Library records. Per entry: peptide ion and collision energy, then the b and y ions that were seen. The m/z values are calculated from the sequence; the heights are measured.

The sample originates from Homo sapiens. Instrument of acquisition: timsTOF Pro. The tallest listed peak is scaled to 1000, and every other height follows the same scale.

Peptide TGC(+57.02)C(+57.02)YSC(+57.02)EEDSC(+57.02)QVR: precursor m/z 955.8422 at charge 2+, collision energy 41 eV
[
402.246 ... 411 y3
562.277 ... 967 y4
642.201 ... 669 b5
649.309 ... 351 y5
764.336 ... 1000 y6
889.264 ... 583 b7
893.378 ... 583 y7
1022.421 ... 179 y8
1269.483 ... 490 y10
1592.577 ... 411 y12
]

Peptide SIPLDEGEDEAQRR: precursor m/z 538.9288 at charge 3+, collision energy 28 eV
[
330.183 ... 226 y5^2
480.728 ... 236 y8^2
545.250 ... 708 y9^2
602.763 ... 336 y10^2
659.305 ... 250 y11^2
659.358 ... 265 y5
707.831 ... 1000 y12^2
774.385 ... 260 y6
960.449 ... 131 y8
1204.519 ... 112 y10
]

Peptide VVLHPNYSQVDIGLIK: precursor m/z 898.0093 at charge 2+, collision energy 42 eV
[
260.197 ... 1000 y2
373.281 ... 458 y3
430.302 ... 537 y4
449.287 ... 362 b4
543.386 ... 435 y5
546.340 ... 723 b5
658.413 ... 508 y6
823.446 ... 367 b7
910.478 ... 345 b8
972.572 ... 51 y9
1038.537 ... 508 b9
1135.636 ... 311 y10
1137.605 ... 220 b10
1252.632 ... 627 b11
1346.731 ... 390 y12
1422.738 ... 491 b13
]

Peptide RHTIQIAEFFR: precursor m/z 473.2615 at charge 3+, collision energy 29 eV
[
294.167 ... 323 b2
318.682 ... 359 b5^2
375.224 ... 306 b6^2
598.298 ... 32 y4
636.358 ... 1000 b5
749.442 ... 968 b6
782.420 ... 232 y6
820.479 ... 368 b7
]